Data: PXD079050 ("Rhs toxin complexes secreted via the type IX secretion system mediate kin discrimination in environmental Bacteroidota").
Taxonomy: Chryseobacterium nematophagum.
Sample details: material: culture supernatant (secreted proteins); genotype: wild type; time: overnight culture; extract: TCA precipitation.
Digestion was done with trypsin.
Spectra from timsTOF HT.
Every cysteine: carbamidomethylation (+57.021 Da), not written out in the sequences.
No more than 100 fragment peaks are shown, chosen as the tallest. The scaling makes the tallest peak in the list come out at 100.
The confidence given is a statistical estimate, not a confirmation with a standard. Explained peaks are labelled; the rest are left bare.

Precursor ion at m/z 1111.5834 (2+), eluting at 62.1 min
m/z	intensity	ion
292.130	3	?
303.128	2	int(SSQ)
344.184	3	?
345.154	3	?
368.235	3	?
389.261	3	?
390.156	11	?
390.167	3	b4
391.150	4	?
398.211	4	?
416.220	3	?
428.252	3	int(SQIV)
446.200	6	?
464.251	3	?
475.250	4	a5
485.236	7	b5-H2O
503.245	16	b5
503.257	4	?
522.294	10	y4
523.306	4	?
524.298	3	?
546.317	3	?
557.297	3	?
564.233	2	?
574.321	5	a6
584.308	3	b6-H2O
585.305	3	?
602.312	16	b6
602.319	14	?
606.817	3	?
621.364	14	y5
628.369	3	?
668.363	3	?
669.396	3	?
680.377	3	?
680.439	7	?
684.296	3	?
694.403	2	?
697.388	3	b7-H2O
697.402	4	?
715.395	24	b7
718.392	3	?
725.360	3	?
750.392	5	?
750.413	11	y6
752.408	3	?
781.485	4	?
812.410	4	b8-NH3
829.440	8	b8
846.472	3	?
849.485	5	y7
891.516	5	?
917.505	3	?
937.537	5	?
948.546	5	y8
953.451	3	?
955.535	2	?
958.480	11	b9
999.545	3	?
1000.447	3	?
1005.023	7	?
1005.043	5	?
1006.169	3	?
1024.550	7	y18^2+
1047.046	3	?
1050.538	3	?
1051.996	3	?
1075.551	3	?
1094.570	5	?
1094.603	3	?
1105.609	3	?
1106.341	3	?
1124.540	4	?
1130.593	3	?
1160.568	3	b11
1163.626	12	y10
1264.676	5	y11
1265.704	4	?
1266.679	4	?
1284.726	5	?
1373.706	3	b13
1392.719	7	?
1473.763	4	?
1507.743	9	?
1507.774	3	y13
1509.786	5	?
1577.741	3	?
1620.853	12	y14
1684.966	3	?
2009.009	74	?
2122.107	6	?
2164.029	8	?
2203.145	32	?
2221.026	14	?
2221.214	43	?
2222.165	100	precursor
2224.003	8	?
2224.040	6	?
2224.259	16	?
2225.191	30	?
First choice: SSSQIVLNETTNVVEVFIDK, probability 99%
Modified residues: none | Theoretical neutral mass: 2221.1478 Da | Precursor mass error: +2.0 ppm | Bonds covered: 14 of 19 | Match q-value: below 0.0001 | Observed mass: 2221.152 Da | Order taken from the database: S3-Q4, F17-K20